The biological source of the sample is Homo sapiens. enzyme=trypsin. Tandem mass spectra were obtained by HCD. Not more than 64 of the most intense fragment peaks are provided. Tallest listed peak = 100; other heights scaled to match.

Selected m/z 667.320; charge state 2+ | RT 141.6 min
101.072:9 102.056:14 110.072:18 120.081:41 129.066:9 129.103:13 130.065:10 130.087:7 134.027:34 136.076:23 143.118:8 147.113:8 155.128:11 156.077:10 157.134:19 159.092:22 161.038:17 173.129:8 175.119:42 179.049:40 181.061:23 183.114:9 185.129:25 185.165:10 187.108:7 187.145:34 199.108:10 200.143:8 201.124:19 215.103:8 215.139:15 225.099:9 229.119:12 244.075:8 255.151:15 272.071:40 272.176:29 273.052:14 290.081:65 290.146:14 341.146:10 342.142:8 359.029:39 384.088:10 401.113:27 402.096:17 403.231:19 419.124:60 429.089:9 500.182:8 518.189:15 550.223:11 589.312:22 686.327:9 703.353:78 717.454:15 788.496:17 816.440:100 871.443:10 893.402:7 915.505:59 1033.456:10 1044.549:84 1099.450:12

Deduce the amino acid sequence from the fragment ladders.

The precursor at m/z 667.320, charge 2+, has a neutral mass of 1332.625 Da.

Stepping through the y ions from the C-terminus, beginning from water plus a proton (19.018):
y1 175.119: +156.101 = R
y2 290.146: +115.027 = D
y3 403.231: +113.085 = L/I
y4 589.312: +186.081 = W
y5 703.353: +114.041 = N
y6 816.440: +113.087 = L/I
y7 915.505: +99.065 = V
y8 1044.549: +129.044 = E
Remainder from the last y ion to MH+: 289.08 = a gap consistent with C(+57.02) + E

b fragments, read from the N-terminus, starting with one proton (1.007):
b2 290.081: +289.074 = a gap consistent with C(+57.02) + E
b3 419.124: +129.043 = E
b4 518.189: +99.065 = V

Sequence with mass gaps: <gap 289.074>EVLNWLDR. L is written for L/I.

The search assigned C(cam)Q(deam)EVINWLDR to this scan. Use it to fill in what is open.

289.074: C(cam)Q(deam), 289.073 by calculation
Whole peptide: calculated 1332.613 Da, measured 1332.625.

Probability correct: 0.99
Assignments:
102.06 immonium E
159.09 immonium W
175.12 y1
201.12 internal EV-CO
229.12 internal EV
272.07 b2-H2O
273.05 b2-NH3
290.08 b2
290.15 y2
401.11 b3-H2O
402.10 b3-NH3
403.23 y3
419.12 b3
500.18 b4-H2O
518.19 b4
589.31 y4
686.33 y5-NH3
703.35 y5
816.44 y6
915.51 y7
1044.55 y8